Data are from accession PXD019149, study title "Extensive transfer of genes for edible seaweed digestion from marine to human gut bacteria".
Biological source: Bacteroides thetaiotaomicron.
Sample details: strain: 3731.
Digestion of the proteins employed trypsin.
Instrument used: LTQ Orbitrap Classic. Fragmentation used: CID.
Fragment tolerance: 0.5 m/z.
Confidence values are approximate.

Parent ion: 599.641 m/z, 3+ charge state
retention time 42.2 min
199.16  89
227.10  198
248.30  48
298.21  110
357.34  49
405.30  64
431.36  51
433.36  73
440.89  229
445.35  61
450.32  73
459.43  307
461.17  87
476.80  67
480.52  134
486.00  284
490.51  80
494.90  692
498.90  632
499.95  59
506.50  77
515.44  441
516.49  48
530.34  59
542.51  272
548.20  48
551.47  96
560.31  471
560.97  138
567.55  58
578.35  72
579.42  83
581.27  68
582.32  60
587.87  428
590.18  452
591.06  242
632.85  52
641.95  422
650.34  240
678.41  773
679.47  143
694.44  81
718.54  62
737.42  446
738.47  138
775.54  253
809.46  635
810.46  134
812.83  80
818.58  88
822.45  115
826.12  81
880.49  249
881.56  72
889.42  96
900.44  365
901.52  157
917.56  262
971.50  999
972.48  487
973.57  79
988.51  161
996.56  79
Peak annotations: 248.30 y2 +TK | 515.44 y5 +PGI | 678.41 y6 +Y | 809.46 y7 +M | 405.30 y7++ | 880.49 y8 +A | 440.89 y8++ | 490.51 y9++ +V | 590.18 y11++ +EA | 812.83 y15++ | 542.51 y15+++ | 917.56 b9 | 459.43 b9++ | 988.51 b10 +A | 494.90 b10++ | 560.31 b11++ +M | 641.95 b12++ +Y | 775.54 b15++ +PGI | 826.12 b16++ +T | 450.32 b9-H2O++ | 486.00 b10-H2O++ | 551.47 b11-H2O++ | 516.49 y5 13C | 679.47 y6 13C | 810.46 y7 13C | 881.56 y8 13C
Proposed peptide: ATTDKTEAVAMYPGITK
Certainty: 0.99
Theoretical neutral mass: 1795.9026 Da
Matched intensity: 51%
Source protein: Small ribosomal subunit protein bS20 (rpsT, A0A139KS87)